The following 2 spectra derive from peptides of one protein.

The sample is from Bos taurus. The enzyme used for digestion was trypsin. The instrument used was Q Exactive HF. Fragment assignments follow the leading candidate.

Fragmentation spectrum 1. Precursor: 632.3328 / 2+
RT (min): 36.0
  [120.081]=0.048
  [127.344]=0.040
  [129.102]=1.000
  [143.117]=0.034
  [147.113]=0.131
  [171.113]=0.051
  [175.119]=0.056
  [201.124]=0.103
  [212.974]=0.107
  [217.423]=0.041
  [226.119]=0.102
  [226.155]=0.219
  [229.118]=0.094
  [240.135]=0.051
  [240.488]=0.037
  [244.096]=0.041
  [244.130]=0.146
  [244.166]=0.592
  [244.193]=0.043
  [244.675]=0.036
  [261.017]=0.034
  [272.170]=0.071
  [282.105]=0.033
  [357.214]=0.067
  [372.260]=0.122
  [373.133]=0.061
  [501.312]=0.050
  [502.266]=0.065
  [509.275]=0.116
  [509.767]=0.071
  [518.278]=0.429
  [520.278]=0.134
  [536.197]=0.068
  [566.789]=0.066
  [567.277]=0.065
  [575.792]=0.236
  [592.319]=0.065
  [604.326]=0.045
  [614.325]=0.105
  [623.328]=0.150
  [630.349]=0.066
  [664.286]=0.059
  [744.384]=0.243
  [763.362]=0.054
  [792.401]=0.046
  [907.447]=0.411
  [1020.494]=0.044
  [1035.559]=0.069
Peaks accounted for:
- y1, 147.113
- y2, 244.166
- y3, 372.260
- y5, 630.349
- y6, 744.384
- y7, 907.447
- y8, 1035.559
- y8(2+), 518.278
- y9(2+), 575.792
- b2, 229.118
- b3, 357.214
- b4, 520.278
- b6, 763.362
- b8, 1020.494
- y1-18, 129.102
- y2-18, 226.155
- y8-18(2+), 509.275
- y8-17(2+), 509.767
- y9-18(2+), 566.789
- y9-17(2+), 567.277
- b4-18, 502.266
- a2, 201.124
- parent-18(2+), 623.328
- int. DK, 244.130
- int. NEE, 373.133
- int. YNEE, 536.197
Call: LDKYNEEKPK 99%

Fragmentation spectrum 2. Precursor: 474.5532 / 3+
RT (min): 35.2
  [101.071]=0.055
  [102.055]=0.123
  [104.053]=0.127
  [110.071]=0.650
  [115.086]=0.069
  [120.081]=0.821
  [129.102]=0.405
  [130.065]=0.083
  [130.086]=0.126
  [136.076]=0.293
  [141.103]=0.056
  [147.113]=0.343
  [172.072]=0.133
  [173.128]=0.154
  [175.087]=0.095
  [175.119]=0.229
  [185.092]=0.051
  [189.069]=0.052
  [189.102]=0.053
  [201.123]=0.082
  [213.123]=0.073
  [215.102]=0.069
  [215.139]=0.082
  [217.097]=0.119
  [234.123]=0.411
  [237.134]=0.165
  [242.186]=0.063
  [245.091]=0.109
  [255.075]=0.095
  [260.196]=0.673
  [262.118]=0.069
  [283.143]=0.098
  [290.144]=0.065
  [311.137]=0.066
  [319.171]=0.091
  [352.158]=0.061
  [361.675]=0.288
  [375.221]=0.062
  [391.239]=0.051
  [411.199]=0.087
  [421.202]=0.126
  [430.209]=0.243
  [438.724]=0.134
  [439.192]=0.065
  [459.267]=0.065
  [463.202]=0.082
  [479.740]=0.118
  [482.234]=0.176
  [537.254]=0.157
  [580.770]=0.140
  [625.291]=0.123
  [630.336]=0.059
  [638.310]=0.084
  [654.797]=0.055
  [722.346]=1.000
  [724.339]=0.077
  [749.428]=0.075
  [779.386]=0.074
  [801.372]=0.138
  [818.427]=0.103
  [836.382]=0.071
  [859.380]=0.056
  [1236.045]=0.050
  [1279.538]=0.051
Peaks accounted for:
- y1, 175.119
- y3, 319.171
- y4, 482.234
- y5, 625.291
- y6, 722.346
- y6(2+), 361.675
- y7(2+), 430.209
- y8(2+), 479.740
- y9(2+), 537.254
- y10(2+), 580.770
- b2, 262.118
- y7-18(2+), 421.202
- b2-17, 245.091
- a2, 234.123
- int. DV, 215.102
- int. VH, 237.134
- int. DVH, 352.158
- int. SDVH, 439.192
- imm H, 110.071
- imm F, 120.081
- imm Y, 136.076
Call: NFSDVHPE[Methyl]YGSR 90%

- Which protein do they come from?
  Catalase (CAT, P00432).

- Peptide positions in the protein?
  NFSDVHPEYGSR (481-492), LDKYNEEKPK (497-506).

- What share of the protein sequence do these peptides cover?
  Out of 527 residues, 22; that is 4%.